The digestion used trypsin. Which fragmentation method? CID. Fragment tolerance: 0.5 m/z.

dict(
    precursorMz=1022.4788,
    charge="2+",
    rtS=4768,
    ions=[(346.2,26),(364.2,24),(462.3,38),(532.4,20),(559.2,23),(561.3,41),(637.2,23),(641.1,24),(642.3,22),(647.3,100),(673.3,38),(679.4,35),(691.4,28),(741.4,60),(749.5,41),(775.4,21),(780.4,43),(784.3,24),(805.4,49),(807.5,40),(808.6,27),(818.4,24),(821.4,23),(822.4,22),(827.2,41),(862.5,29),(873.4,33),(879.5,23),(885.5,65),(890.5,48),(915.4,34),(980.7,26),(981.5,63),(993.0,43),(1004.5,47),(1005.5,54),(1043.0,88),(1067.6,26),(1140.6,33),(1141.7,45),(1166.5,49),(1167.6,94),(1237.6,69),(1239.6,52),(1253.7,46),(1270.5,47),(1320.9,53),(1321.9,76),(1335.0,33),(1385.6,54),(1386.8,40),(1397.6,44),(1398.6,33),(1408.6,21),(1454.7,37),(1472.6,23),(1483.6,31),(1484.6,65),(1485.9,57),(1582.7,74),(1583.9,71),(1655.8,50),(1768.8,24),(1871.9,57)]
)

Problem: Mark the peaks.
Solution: y6 = 647.3, y7 = 775.4, y10 = 1166.5, y11 = 1237.6, y13 = 1483.6, y14 = 1582.7, b6 = 561.3, b8 = 807.5, b11 = 1140.6, b13 = 1397.6, b14 = 1454.7, b17 = 1768.8, b4-NH3 = 346.2, y4 or b5 = 462.3, b8 iso1 = 808.6, b13 iso1 = 1398.6, y14 iso1 = 1583.9

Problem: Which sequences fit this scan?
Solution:
- YGAAVVVM(ox)AFDEQGQADTR (very high)